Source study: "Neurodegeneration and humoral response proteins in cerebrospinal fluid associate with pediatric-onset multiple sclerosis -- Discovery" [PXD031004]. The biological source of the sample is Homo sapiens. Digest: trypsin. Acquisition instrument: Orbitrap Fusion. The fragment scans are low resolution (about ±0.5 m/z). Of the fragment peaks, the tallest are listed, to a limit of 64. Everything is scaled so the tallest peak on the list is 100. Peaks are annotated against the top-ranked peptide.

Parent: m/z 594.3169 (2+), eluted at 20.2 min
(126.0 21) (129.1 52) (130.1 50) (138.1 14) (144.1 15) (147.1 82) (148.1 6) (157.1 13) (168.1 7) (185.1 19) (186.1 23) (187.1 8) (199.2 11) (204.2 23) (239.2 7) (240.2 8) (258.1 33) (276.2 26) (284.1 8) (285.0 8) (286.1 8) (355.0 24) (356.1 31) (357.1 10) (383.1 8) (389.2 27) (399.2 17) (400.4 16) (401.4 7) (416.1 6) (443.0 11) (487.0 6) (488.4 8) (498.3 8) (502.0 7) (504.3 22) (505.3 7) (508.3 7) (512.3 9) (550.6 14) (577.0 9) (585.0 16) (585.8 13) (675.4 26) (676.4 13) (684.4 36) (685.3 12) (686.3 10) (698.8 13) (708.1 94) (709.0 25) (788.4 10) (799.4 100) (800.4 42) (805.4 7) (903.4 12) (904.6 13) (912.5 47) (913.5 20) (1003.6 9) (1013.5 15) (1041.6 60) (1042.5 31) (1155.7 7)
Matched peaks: 129.1 [y1-H2O+], 147.1 [y1+], 199.2 [a2+], 258.1 [y2-H2O+], 276.2 [y2+], 389.2 [y3+], 498.3 [b4+], 504.3 [y4+], 505.3 [y4+ isotope], 684.4 [b6+], 685.3 [b6+ isotope], 799.4 [b7+], 800.4 [b7+ isotope], 805.4 [y7+], 912.5 [b8+], 913.5 [b8+ isotope], 1013.5 [a9+], 1041.6 [b9+], 1042.5 [b9+ isotope]
Peptide matches:
1) LLRDADDLQ[Deamidated]K, probability 0.99
Mods: deamidation on Q9
Error: -0.1 ppm
Explained intensity: 48%
Bonds covered: 6 of 9
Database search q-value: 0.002
Protein: Apolipoprotein E (APOE, P02649)
Protein's organism: Homo sapiens
Observed mass: 1186.619 Da
Order not fixed by the main ion series: L1-R3, A5-D6